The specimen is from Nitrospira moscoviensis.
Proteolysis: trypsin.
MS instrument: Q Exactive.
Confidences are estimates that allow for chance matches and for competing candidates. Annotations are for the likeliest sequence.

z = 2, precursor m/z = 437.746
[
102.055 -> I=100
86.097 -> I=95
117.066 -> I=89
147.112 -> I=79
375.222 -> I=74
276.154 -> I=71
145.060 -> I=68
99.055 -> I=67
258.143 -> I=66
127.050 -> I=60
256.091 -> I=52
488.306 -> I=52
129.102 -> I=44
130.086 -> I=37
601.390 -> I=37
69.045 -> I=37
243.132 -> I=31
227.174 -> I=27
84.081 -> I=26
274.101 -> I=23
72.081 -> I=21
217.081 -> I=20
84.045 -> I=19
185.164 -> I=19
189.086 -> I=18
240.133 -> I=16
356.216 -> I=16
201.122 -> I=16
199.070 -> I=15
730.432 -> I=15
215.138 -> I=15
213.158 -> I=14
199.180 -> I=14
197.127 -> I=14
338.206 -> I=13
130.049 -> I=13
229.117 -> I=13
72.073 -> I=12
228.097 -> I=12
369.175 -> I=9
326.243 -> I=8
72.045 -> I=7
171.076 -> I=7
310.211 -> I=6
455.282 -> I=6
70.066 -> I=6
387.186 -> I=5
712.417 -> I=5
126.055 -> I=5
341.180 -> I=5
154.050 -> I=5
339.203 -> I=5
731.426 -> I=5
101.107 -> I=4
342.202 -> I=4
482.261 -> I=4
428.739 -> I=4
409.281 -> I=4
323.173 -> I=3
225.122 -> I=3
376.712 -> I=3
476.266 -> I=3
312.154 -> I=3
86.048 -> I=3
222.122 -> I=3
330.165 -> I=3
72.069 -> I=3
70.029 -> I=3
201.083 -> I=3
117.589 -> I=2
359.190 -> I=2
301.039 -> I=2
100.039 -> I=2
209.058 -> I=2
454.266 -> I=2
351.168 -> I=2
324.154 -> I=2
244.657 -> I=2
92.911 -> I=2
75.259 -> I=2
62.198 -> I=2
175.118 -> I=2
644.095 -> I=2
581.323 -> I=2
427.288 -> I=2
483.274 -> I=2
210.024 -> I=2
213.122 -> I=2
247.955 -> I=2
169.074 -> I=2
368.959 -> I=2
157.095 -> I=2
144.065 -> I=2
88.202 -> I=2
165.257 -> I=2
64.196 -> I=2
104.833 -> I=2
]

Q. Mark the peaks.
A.
- 147.112: y1+
- 276.154: y2+
- 375.222: y3+
- 488.306: y4+
- 244.657: y4++
- 601.390: y5+
- 730.432: y6+
- 145.060: b2+
- 274.101: b3+
- 387.186: b4+
- 129.102: y1-H2O+
- 130.086: y1-NH3+
- 258.143: y2-H2O+
- 712.417: y6-H2O+
- 127.050: b2-H2O+
- 256.091: b3-H2O+
- 369.175: b4-H2O+
- 482.261: b5-H2O+
- 581.323: b6-H2O+
- 117.066: a2+
- 359.190: a4+
- 428.739: p-H2O++
- 185.164: int. IV-CO
- 189.086: int. SE-CO
- 199.070: int. SE-H2O
- 199.180: int. LI-CO
- 201.122: int. VE-CO
- 213.158: int. IV
- 215.138: int. EL-CO
- 217.081: int. SE
- 225.122: int. EL-H2O
- 227.174: int. LI
- 229.117: int. VE
- 243.132: int. EL
- 312.154: int. SEL-H2O
- 326.243: int. LIV
- 330.165: int. SEL
- 338.206: int. ELI-H2O
- 342.202: int. IVE
- 356.216: int. ELI
- 455.282: int. ELIV
- 72.081: imm V
- 84.045: imm E-H2O
- 84.081: imm K-NH3
- 86.097: imm L/I
- 101.107: imm K
- 102.055: imm E

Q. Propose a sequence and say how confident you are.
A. GSELIVEK
Confidence: 0.99

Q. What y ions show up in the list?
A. y1, y2, y3, y4, y5 and y6.

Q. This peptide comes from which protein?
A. Putative Nitrite oxidoreductase, cytochrome c containing membrane subunit (NITMOv2_3640, A0A0K2GHE3), residues 191 to 198.